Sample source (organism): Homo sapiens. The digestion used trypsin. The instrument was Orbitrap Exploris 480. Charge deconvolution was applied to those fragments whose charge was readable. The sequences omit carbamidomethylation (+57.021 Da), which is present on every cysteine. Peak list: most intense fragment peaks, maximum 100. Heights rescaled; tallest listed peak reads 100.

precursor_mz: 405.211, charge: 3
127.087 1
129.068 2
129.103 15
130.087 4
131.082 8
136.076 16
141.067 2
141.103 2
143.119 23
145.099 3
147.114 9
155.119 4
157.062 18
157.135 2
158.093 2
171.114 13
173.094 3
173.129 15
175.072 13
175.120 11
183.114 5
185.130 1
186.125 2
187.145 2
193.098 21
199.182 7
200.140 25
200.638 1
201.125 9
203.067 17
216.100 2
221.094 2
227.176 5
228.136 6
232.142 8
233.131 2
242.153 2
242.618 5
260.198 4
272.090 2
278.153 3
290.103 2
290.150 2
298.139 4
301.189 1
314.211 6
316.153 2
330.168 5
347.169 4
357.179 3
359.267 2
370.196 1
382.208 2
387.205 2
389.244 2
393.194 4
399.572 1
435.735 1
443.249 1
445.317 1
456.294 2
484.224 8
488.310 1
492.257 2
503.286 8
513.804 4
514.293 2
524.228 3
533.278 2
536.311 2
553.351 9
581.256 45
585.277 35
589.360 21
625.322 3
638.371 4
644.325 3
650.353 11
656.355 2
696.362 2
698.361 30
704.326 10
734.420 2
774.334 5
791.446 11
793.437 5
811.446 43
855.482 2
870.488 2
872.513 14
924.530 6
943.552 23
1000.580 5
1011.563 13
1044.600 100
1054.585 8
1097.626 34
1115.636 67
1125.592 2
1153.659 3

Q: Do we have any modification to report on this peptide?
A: None.

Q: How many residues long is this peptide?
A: 11 residues.

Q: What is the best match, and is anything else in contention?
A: SDSILLTHDGR, probability 99%

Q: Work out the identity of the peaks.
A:
ion	m/z
y1-NH3+	158.093
a2+	175.072
y1+	175.120
b2+	203.067
y2+	232.142
y4++	242.618
b3-H2O+	272.090
b3+	290.103
DSI-H2O internal	298.139
SIL internal	314.211
DSI internal	316.153
y3+	347.169
y4+	484.224
y5+	585.277
y6+	698.361
y7-H2O+	793.437
y7+	811.446
y8+	924.530
y9+	1011.563

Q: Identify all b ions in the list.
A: b2 and b3.

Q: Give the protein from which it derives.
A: Serine/threonine-protein kinase PAK 4 (PAK4, O96013), residues 443 to 453.

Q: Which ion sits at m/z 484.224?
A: m/z 484.224 is identified as y4+, representing the last 4 residues (HDGR), charge 1+.

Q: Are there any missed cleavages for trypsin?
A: There are none.